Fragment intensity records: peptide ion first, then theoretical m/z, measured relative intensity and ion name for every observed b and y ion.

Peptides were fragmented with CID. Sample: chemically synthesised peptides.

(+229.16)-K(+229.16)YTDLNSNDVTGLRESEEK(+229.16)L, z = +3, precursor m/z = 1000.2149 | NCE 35
745.425 / 100 <y11(2+)>
966.566 / 72 <b4>
1017.039 / 67 <y16(2+)>
963.520 / 32 <y6>
1509.795 / 31 <b9>
755.401 / 26 <b9(2+)>
1018.562 / 25 <b14(2+)>
1206.608 / 21 <y19(2+)>
1191.121 / 20 <b17(2+)>
1255.642 / 20 <b18(2+)>
489.360 / 13 <y2>
587.428 / 13 <b1>
618.402 / 13 <y3>
834.477 / 13 <y5>
960.497 / 12 <y15(2+)>
1074.553 / 11 <y17(2+)>
804.935 / 9 <b10(2+)>
747.445 / 8 <y4>
750.491 / 8 <b2>
483.787 / 7 <b4(2+)>
903.476 / 7 <y14(2+)>
1125.077 / 7 <y18(2+)>
802.938 / 6 <y12(2+)>
851.539 / 6 <b3>
883.970 / 6 <b12(2+)>
1193.693 / 6 <b6>
645.367 / 5 <y9(2+)>
695.891 / 5 <y10(2+)>
1489.842 / 5 <y11>
597.350 / 4 <b6(2+)>
697.888 / 4 <b8(2+)>
855.459 / 4 <b11(2+)>
1079.650 / 4 <b5>
1083.084 / 4 <b15(2+)>
1126.600 / 4 <b16(2+)>
1390.774 / 4 <y10>
560.314 / 3 <y7(2+)>
940.512 / 3 <b13(2+)>
1394.768 / 3 <b8>
616.856 / 2 <y8(2+)>
640.866 / 2 <b7(2+)>
859.960 / 2 <y13(2+)>
1119.621 / 2 <y7>
1232.705 / 2 <y8>
1280.725 / 2 <b7>
1289.726 / 2 <y9>
1608.863 / 2 <b10>
1880.017 / 2 <b13>
540.329 / 1 <b5(2+)>

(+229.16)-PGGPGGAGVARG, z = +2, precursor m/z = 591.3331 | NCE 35
553.817 / 100 <b11(2+)>
780.420 / 60 <b8>
879.489 / 42 <b9>
741.400 / 36 <y9>
441.266 / 33 <b3>
723.399 / 32 <b7>
652.362 / 24 <b6>
459.267 / 22 <y5>
798.422 / 21 <y10>
530.305 / 20 <y6>
644.347 / 18 <y8>
327.223 / 17 <b1>
950.526 / 14 <b10>
371.204 / 12 <y9(2+)>
538.319 / 12 <b4>
384.244 / 8 <b2>
855.443 / 7 <y11>
402.246 / 6 <y4>
428.225 / 6 <y11(2+)>
399.714 / 4 <y10(2+)>
232.140 / 3 <y2>
303.178 / 3 <y3>
322.677 / 3 <y8(2+)>
595.340 / 3 <b5>
294.167 / 2 <y7(2+)>
587.326 / 1 <y7>

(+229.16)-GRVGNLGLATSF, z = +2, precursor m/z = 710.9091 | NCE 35
628.370 / 100 <b11(2+)>
584.854 / 84 <b10(2+)>
534.330 / 82 <b9(2+)>
498.811 / 52 <b8(2+)>
1067.652 / 29 <b9>
996.615 / 23 <b8>
442.269 / 16 <b7(2+)>
883.531 / 13 <b7>
253.118 / 10 <y2>
1168.700 / 9 <b10>
826.510 / 8 <b6>
443.293 / 5 <b2>
542.361 / 4 <b3>
567.817 / 4 <y11(2+)>
354.166 / 3 <y3>
413.758 / 3 <b6(2+)>
425.203 / 3 <y4>
599.383 / 3 <b4>
978.525 / 3 <y10>
1134.627 / 3 <y11>
538.287 / 2 <y5>
595.309 / 2 <y6>
713.426 / 2 <b5>
287.192 / 1 <b1>
1255.732 / 1 <b11>

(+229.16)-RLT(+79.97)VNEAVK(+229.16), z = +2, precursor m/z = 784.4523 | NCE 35
888.535 / 100 <y6>
376.276 / 37 <y1>
546.381 / 34 <y3>
1192.629 / 25 <b8>
1022.523 / 20 <b6>
789.467 / 18 <y5>
675.424 / 12 <y4>
475.344 / 11 <y2>
386.271 / 10 <b1>
499.355 / 10 <b2>
893.481 / 10 <b5>
1093.560 / 10 <b7>
680.369 / 9 <b3>
547.284 / 8 <b7(2+)>
1182.633 / 7 <y8>
1069.549 / 6 <y7>
596.818 / 5 <b8(2+)>

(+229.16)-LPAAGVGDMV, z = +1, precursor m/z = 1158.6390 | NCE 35
910.520 / 100 <b8>
816.392 / 69 <y9>
1041.560 / 31 <b9>
738.471 / 23 <b6>
582.381 / 17 <b4>
639.403 / 15 <b5>
511.344 / 10 <b3>
795.493 / 7 <b7>
343.254 / 6 <b1>
648.302 / 4 <y7>
577.265 / 3 <y6>
440.307 / 2 <b2>

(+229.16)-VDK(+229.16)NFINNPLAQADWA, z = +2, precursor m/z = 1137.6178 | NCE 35
1000.054 / 100 <b14(2+)>
907.022 / 35 <b12(2+)>
942.541 / 35 <b13(2+)>
1093.094 / 32 <b15(2+)>
807.474 / 22 <b10(2+)>
1403.805 / 21 <b8>
702.406 / 14 <b8(2+)>
842.993 / 14 <b11(2+)>
1062.635 / 13 <b5>
871.431 / 12 <y8>
1175.719 / 12 <b6>
1289.762 / 11 <b7>
1099.517 / 10 <y10>
915.566 / 8 <b4>
444.266 / 7 <b2>
801.523 / 5 <b3>
1613.942 / 5 <b10>
590.257 / 3 <y5>
985.474 / 3 <y9>
1212.601 / 3 <y11>
1684.979 / 3 <b11>
750.932 / 2 <b9(2+)>
973.502 / 2 <y15(2+)>
1830.970 / 2 <y14>
774.378 / 1 <y7>
1359.669 / 1 <y12>
1945.997 / 1 <y15>

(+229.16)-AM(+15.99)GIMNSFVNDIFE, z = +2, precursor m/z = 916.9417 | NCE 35
618.348 / 100 <b4>
863.432 / 74 <b6>
1196.600 / 68 <b9>
749.389 / 65 <b5>
1097.532 / 61 <b8>
950.464 / 42 <b7>
1538.754 / 39 <b12>
505.264 / 29 <b3>
637.283 / 26 <y5>
736.351 / 26 <y6>
1310.643 / 26 <b10>
883.420 / 23 <y7>
1084.495 / 23 <y9>
295.129 / 19 <y2>
970.452 / 19 <y8>
1425.670 / 19 <b11>
1215.535 / 16 <y10>
301.207 / 13 <b1>
448.243 / 10 <b2>
523.240 / 6 <y4>
1532.676 / 6 <y13>
408.213 / 3 <y3>
1385.641 / 3 <y12>

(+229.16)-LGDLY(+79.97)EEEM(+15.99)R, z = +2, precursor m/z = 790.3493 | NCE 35
515.303 / 100 <b3>
709.282 / 83 <y5>
1065.396 / 62 <y7>
1258.544 / 52 <b8>
1129.502 / 30 <b7>
1000.459 / 28 <b6>
1237.444 / 16 <y9>
322.154 / 14 <y2>
580.240 / 13 <y4>
343.254 / 12 <b1>
628.387 / 11 <b4>
871.416 / 10 <b5>
1405.580 / 10 <b9>
451.197 / 9 <y3>
400.276 / 7 <b2>
1180.423 / 5 <y8>
952.312 / 4 <y6>